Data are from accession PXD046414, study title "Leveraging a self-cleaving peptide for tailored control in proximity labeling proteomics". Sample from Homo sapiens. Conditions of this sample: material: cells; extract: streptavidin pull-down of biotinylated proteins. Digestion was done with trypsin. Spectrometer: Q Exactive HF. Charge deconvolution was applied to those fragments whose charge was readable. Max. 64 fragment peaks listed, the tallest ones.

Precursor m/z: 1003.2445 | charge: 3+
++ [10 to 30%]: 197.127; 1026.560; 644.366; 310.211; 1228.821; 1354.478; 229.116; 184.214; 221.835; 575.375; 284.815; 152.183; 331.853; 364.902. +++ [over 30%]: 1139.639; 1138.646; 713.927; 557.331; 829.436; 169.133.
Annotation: 169.133 is int PV-28 | 197.127 is int PV | 229.116 is int ID | 310.211 is int PVL | 557.331 is y5 | 644.366 is y6 | 829.436 is y8 | 1026.560 is b10 | 1138.646 is y11 | 1139.639 is b11
Best match: FAPVLINAAEIIIDIYLPVIGQSPVVDK
Probability correct: 60%
Neutral mass: 3006.712 Da